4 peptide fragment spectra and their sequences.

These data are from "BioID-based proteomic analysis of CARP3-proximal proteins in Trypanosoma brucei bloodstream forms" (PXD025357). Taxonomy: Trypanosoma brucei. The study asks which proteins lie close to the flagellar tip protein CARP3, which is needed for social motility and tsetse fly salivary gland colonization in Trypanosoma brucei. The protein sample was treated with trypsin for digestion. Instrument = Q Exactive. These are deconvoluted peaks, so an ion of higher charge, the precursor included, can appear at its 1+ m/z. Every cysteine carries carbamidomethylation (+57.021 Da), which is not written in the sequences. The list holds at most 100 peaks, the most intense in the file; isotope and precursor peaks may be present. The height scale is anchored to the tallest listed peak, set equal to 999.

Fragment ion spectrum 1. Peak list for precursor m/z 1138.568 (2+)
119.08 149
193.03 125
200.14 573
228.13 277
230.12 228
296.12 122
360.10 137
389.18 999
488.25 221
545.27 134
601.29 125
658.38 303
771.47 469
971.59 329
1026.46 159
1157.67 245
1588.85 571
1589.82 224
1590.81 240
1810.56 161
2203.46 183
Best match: TQDDEVGDGTTSVTVLAGELLR, probability 90%
Mods: none
Theoretical neutral mass: 2275.1179 Da
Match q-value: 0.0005
Residues whose order the peaks leave open: T1-Q2, D3-V6, G7-T11, S12-V13, T14-V15, A17-R22
Identified fragments:
y6 658.38
y7 +L 771.47
y9 +TV 971.59
y11 +SV 1157.67
y16 1588.85
b2 +TQ 230.12
int. DDE 360.10

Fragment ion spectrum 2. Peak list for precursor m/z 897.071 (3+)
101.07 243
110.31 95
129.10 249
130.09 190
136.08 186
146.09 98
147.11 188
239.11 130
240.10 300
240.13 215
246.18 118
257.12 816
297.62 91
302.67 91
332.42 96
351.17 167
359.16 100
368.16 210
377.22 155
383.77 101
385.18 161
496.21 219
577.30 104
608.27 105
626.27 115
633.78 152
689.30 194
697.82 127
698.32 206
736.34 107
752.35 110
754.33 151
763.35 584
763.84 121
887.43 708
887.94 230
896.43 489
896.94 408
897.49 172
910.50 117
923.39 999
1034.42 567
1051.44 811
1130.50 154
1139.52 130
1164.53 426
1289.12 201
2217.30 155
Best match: [-17.0265]-QKEEQQQQQQQMLQCADAEMVK, probability 99%
Mods: cyclisation to pyroglutamate on the N-terminus
Theoretical neutral mass: 2688.1942 Da
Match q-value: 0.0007
Residues whose order the peaks leave open: Q1-K2, E3-Q5, A16-D17, A18-E19
Identified fragments:
y1 +K 147.11
y2 +V 246.18
y3 +M 377.22
y5 +AE 577.30
y7 +AD 763.35
y8 +C 923.39
y9 +Q 1051.44
y10 +L 1164.53
b2 +[-17.0265]-QK 240.13
b5 +EEQ 626.27
b6 +Q 754.33
b10^2 633.78
b11^2 +Q 697.82
y1-H2O 129.10
y1-NH3 130.09
y9-NH3 1034.42
b3-H2O 351.17
b5-H2O 608.27
b6-H2O 736.34
b11-NH3^2 689.30
int. QQ 257.12
Imm-Q 101.07
b11^2 iso1 698.32

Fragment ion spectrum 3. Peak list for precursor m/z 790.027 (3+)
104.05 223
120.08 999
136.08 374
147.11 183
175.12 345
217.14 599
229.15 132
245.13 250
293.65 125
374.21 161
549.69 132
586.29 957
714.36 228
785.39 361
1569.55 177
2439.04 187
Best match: MLMPMVDCIFMDVAQPDQAR, probability 90%
Mods: only the fixed ones
Theoretical neutral mass: 2367.0554 Da
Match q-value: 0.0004
Residues whose order the peaks leave open: M1-L2, M3-V13, P16-D17, Q18-A19
Identified fragments:
y1 +R 175.12
y3 +QA 374.21
y5 +PD 586.29
y5^2 293.65
y6 +Q 714.36
y7 +A 785.39
b2 +ML 245.13
a2 217.14
Imm-M 104.05
Imm-F 120.08

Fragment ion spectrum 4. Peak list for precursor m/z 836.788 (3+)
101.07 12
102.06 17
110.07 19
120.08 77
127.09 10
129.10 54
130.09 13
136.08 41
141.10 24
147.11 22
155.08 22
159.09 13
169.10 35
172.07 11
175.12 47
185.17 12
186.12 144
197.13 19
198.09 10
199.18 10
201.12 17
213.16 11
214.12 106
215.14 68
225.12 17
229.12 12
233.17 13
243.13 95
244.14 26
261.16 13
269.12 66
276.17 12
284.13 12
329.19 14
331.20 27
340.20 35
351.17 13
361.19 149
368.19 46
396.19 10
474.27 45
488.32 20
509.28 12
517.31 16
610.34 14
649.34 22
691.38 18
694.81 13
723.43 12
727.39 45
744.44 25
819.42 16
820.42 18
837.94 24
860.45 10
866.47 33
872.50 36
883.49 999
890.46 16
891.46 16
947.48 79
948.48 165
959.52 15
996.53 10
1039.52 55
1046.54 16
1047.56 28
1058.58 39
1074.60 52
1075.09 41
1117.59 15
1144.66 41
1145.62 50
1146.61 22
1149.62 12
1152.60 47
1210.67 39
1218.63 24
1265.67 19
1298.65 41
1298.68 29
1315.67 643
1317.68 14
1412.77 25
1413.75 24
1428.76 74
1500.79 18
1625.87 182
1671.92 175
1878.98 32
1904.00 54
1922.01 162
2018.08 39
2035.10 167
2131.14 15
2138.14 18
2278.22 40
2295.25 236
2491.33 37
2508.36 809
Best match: NVFIIGATNRPDVLDPAVMRPGR, probability 90%
Mods: none
Theoretical neutral mass: 2507.3431 Da
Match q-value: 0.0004
Residues whose order the peaks leave open: N1-V2, G6-D12, V13-D15, P16-R20, P21-G22
Identified fragments:
y1 +R 175.12
y3 +PG 329.19
y8 883.49
y11 +VLD 1210.67
y18 1922.01
y19 +I 2035.10
y20^2 +I 1074.60
y21 +F 2295.25
b2 +NV 214.12
b3 +F 361.19
b4 +I 474.27
b12 1298.68
b15 +VLD 1625.87
y8-NH3 866.47
y18-H2O 1904.00
y19-NH3 2018.08
y20-NH3 2131.14
y21-NH3 2278.22
a2 186.12
prec 2508.36
int. PG-CO 127.09
int. PA-CO 141.10
int. PG 155.08
int. PA 169.10
int. VL-CO 185.17
int. LD-CO 201.12
int. VL 213.16
int. LD 229.12
int. FI-CO 233.17
int. FI 261.16
int. DPA 284.13
Imm-F 120.08